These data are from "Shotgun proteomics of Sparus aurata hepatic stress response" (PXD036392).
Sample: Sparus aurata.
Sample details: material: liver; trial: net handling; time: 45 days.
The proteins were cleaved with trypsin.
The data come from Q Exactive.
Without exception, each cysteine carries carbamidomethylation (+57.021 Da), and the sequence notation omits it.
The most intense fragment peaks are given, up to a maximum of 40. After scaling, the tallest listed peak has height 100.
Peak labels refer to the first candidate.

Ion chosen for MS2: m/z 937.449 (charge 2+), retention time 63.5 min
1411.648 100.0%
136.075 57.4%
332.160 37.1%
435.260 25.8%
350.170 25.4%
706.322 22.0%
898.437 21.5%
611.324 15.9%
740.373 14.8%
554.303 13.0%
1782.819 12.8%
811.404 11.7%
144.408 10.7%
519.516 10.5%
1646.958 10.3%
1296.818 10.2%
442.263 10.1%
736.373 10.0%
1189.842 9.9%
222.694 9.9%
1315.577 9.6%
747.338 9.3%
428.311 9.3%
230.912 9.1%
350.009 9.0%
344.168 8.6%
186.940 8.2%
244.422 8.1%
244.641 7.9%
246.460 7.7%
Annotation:
554.30	y6
611.32	y7 +G
740.37	y8 +E
811.40	y9 +A
898.44	y10 +S
1411.65	y15
706.32	y15++
350.17	b3 +VSY
332.16	b3-H2O
136.08	Imm-Y
Suggested sequence: VSYIPDETASAEGPPAGGR 0.90
Chemical formula: C80H124N22O30
Calculated monoisotopic mass: 1872.8854 Da
Explained intensity: 61%
Cleavages seen: 7 of 18
Source protein: Insulin-like growth factor 2 mRNA binding protein 3 (IGF2BP3, A0A671XXG4)
Residues: 151-169
Taxon: Sparus aurata